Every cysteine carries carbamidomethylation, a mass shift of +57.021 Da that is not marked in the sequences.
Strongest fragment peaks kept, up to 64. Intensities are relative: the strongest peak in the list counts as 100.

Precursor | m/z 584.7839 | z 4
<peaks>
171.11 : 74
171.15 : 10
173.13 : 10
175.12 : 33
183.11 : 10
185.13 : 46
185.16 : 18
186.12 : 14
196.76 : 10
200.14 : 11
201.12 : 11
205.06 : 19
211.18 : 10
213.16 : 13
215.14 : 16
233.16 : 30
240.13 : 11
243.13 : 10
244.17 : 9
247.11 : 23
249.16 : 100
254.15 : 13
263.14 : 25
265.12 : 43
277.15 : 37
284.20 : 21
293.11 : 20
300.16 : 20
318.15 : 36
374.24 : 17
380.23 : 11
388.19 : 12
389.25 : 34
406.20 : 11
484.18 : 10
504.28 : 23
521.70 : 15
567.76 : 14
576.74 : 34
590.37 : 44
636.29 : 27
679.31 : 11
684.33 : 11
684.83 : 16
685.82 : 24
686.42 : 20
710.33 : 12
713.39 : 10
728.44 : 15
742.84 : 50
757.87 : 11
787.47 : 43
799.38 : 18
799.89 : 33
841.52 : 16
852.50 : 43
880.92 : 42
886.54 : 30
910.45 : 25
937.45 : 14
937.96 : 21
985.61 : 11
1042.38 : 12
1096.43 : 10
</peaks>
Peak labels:
175.12	y1
389.25	y3
504.28	y4
567.76	y9(2+)
636.29	y10(2+)
685.82	y11(2+)
742.84	y12(2+)
799.38	y13(2+)
880.92	y14(2+)
937.45	y15(2+)
171.11	b2
300.16	b3
186.12	y3-18(2+)
388.19	int(LEY-18)
406.20	int(LEY)
799.89	y13(2+) isotope
937.96	y15(2+) isotope
Proposed sequence: GLEYLYLNVHDEDRDDLTR
Estimated probability: 99%
Formula: C101H154N28O36; Precursor error: -0.7 ppm; Explained intensity: 32%; Bond coverage: 12 of 18; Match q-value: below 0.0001; Observed mass: 2335.106 Da; Residues the ladder does not order: G1-L2, D11-D15, L17-T18

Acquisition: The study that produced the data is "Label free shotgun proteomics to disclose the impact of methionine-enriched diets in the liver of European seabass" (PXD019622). The sample was sourced from Dicentrarchus labrax. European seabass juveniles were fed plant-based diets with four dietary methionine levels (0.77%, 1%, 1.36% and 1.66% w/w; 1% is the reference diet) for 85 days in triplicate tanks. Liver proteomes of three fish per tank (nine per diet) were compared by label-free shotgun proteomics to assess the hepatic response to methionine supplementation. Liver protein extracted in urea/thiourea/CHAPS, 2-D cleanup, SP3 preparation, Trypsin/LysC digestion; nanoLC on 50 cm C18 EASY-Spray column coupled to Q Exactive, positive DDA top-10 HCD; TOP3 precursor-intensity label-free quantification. Sample conditions: material: liver; time: 85 days of feeding. Proteins were proteolysed with trypsin. The instrument in this experiment was Q Exactive.